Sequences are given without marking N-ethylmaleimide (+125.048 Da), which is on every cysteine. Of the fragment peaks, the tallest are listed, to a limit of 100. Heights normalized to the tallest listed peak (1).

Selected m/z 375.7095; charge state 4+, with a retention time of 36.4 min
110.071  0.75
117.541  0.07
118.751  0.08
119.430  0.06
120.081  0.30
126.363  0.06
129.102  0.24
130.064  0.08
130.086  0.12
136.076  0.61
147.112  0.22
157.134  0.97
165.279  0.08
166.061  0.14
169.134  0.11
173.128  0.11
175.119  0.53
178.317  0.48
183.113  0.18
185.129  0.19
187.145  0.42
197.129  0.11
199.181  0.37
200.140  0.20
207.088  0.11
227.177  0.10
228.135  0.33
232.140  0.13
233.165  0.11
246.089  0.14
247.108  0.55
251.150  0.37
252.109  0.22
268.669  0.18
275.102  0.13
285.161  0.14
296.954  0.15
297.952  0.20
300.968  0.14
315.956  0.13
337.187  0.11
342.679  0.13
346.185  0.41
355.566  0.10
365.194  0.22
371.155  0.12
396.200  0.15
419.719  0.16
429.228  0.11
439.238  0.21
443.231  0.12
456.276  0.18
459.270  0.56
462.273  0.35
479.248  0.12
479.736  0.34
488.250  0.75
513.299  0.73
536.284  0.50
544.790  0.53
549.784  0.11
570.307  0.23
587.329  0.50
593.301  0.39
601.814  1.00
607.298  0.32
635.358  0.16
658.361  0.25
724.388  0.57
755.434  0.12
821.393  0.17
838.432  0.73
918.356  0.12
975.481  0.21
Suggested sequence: ALLNLHNHQLNGR (99%)
Mods: none
Elemental formula: C64H106N24O18
Calculated mass: 1498.8117 Da
Mass error: -1.9 ppm
Share of listed intensity explained: 54%
Observed mass: 1498.809 Da
Fragment matches:
m/z 110.07: immonium H
m/z 157.13: a2
m/z 175.12: y1
m/z 185.13: b2
m/z 199.18: int. LL-CO
m/z 200.14: int. LN-CO
m/z 227.18: int. LL
m/z 228.14: int. LN
m/z 232.14: y2
m/z 251.15: int. LH
m/z 252.11: int. HN
m/z 346.19: y3
m/z 365.19: int. NLH
m/z 419.72: y7(2+)
m/z 439.24: y11(3+)
m/z 459.27: y4
m/z 479.74: y8-NH3(2+)
m/z 488.25: y8(2+)
m/z 544.79: y9(2+)
m/z 570.31: y5-NH3
m/z 587.33: y5
m/z 593.30: y10-NH3(2+)
m/z 601.81: y10(2+)
m/z 658.36: y11(2+)
m/z 724.39: y6
m/z 838.43: y7

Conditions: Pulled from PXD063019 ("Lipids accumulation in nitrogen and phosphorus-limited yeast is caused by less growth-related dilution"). Organisms in this study: Yarrowia lipolytica and Rhodotorula toruloides. Digested with trypsin. Fragmentation | HCD.